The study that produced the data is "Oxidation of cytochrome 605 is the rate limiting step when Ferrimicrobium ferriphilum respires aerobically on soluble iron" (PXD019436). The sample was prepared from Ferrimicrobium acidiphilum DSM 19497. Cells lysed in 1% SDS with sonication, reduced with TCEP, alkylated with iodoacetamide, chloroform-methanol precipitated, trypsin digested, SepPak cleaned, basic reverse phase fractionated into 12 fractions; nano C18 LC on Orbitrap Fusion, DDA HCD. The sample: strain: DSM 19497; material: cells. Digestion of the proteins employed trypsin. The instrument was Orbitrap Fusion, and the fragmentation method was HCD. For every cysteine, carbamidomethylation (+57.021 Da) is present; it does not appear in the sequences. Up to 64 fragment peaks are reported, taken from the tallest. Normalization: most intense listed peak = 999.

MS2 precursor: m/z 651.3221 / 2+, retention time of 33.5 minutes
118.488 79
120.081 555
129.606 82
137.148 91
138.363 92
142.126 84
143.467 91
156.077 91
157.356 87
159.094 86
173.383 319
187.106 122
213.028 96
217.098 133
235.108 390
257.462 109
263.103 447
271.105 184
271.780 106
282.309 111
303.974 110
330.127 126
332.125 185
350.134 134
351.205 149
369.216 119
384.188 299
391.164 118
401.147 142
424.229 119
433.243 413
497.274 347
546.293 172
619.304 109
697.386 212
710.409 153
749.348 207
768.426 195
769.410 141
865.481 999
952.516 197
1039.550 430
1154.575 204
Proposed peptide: FDSSPATVILDH - 0.99
Mods: none
Monoisotopic mass: 1300.6299 Da
Error: -0.2 ppm
Bonds covered: 10 of 11
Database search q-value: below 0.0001
Organism: Ferrimicrobium acidiphilum
Stretches of unproven order: T7-V8
Fragment matches: F immonium = 120.081, y1 = 156.077, a2 = 235.108, b2 = 263.103, y2 = 271.105, b3-H2O = 332.125, b3 = 350.134, PATV internal = 369.216, y3 = 384.188, y8++ = 433.243, y4 = 497.274, y6 = 697.386, y7 = 768.426, y8 = 865.481, y9 = 952.516, y10 = 1039.550, y11 = 1154.575